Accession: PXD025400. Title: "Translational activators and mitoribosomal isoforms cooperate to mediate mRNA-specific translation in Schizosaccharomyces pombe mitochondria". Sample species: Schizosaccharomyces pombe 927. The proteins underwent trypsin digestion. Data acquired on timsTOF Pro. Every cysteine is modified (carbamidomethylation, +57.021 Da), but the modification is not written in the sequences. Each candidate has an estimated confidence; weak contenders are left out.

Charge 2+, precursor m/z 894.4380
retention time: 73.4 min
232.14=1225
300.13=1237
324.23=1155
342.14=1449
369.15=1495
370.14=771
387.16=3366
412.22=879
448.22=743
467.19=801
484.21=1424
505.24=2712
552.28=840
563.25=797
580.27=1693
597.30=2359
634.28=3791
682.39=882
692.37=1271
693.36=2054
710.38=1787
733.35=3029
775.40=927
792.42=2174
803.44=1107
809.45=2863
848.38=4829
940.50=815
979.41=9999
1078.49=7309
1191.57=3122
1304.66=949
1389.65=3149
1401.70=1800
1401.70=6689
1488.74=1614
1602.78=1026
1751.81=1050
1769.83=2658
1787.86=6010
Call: ANNSPILVMDVEGTDGR, 0.99
Mods: none
Monoisotopic mass: 1786.8520 Da
Protein's organism: Schizosaccharomyces pombe
Order taken from the database: A1-N2, T14-D15, G16-R17
Matched peaks: {"y2": 232.14, "b3": 300.13, "int(PIL)": 324.23, "b4-H2O": 369.15, "b4-NH3": 370.14, "b4": 387.16, "int(NSPI)": 412.22, "y4": 448.22, "b5-NH3": 467.19, "b5": 484.21, "y5": 505.24, "b6-NH3": 580.27, "b6": 597.30, "y6": 634.28, "a7": 682.39, "b7-H2O": 692.37, "b7-NH3": 693.36, "b7": 710.38, "y7": 733.35, "b8-NH3": 792.42, "b8": 809.45, "y8": 848.38, "b9": 940.50, "y9": 979.41, "y10": 1078.49, "y11": 1191.57, "y12": 1304.66, "y13": 1401.70, "y14": 1488.74, "y15": 1602.78, "precursor": 1787.86}